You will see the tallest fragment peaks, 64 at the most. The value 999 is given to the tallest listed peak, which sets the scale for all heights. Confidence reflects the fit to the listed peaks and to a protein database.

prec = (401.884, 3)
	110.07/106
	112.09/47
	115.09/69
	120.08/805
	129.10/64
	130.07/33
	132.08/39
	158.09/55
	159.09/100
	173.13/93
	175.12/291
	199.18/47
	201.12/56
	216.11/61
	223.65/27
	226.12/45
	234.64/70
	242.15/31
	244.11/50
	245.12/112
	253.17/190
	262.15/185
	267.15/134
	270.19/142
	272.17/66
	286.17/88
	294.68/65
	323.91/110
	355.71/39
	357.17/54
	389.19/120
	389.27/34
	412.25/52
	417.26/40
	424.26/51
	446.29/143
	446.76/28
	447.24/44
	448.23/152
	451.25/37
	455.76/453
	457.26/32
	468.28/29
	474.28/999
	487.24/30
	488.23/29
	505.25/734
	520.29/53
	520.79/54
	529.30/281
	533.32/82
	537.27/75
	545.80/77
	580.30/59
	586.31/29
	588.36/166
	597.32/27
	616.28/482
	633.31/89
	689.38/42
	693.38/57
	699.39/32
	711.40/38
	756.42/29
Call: LRFGPQGWSR
Confidence: very strong, 99%
PTMs: none
Formula: C55H82N18O13
Neutral mass: 1202.630 Da
Assignments:
	110.07/106 ?
	112.09/47 immonium R-NH3
	115.09/69 ?
	120.08/805 immonium F
	129.10/64 ?
	130.07/33 ?
	132.08/39 ?
	158.09/55 y1-NH3
	159.09/100 immonium W
	173.13/93 ?
	175.12/291 y1
	199.18/47 ?
	201.12/56 ?
	216.11/61 ?
	223.65/27 ?
	226.12/45 int(PQ)
	234.64/70 ?
	242.15/31 ?
	244.11/50 int(GW)
	245.12/112 y2-NH3
	253.17/190 b2-NH3
	262.15/185 y2
	267.15/134 ?
	270.19/142 b2
	272.17/66 ?
	286.17/88 b5 2+
	294.68/65 ?
	323.91/110 ?
	355.71/39 ?
	357.17/54 y6-NH3 2+
	389.19/120 ?
	389.27/34 a3
	412.25/52 ?
	417.26/40 b3
	424.26/51 ?
	446.29/143 a4
	446.76/28 ?
	447.24/44 ?
	448.23/152 y3
	451.25/37 ?
	455.76/453 ?
	457.26/32 b4-NH3
	468.28/29 ?
	474.28/999 b4
	487.24/30 y4-H2O
	488.23/29 y4-NH3
	505.25/734 y4
	520.29/53 ?
	520.79/54 ?
	529.30/281 ?
	533.32/82 ?
	537.27/75 y9-NH3 2+
	545.80/77 ?
	580.30/59 ?
	586.31/29 ?
	588.36/166 ?
	597.32/27 ?
	616.28/482 y5-NH3
	633.31/89 y5
	689.38/42 ?
	693.38/57 ?
	699.39/32 b6
	711.40/38 ?
	756.42/29 b7

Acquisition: Sample details: run type: standard. MS/MS fragmentation: HCD. Material: synthetic peptides.